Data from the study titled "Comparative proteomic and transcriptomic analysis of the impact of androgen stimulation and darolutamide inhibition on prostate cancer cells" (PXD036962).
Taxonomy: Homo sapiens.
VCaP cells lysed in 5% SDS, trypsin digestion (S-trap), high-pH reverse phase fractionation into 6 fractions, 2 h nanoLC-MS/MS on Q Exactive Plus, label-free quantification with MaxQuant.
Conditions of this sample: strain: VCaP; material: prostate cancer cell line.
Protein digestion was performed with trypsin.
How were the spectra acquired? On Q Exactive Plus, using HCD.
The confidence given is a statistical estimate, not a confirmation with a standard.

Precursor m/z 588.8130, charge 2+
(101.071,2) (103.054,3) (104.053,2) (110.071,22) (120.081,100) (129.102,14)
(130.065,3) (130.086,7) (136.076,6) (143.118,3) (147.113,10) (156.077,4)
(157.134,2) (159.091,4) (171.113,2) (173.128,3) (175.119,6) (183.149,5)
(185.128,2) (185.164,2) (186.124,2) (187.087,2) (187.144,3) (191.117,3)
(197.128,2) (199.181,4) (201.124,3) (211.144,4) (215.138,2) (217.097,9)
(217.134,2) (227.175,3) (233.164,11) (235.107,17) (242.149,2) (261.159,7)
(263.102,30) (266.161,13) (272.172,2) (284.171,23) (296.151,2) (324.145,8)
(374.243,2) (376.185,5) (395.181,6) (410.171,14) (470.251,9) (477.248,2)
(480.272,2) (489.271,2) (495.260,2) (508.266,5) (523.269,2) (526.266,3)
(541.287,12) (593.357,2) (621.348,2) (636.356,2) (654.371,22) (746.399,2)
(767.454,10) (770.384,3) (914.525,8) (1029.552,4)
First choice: FDFLLAWHK
Confidence in the match: secure, 99%
Error: -1.1 ppm | Intensity explained: 79% | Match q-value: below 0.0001 | Species: Homo sapiens
Matched peaks: 147.113 (y(1)) | 284.171 (y(2)) | 470.251 (y(3)) | 541.287 (y(4)) | 654.371 (y(5)) | 767.454 (y(6)) | 914.525 (y(7)) | 1029.552 (y(8)) | 263.102 (b(2)) | 410.171 (b(3)) | 129.102 (y(1)-18) | 130.086 (y(1)-17) | 266.161 (y(2)-18) | 235.107 (a(2)) | 157.134 (internal LA-28) | 185.128 (internal LA) | 199.181 (internal LL-28) | 227.175 (internal LL) | 233.164 (internal FL-28) | 261.159 (internal FL) | 296.151 (internal WH-28) | 324.145 (internal WH) | 374.243 (internal FLL) | 376.185 (internal DFL) | 395.181 (internal AWH) | 489.271 (internal DFLL) | 508.266 (internal LAWH) | 110.071 (imm H) | 120.081 (imm F) | 159.091 (imm W)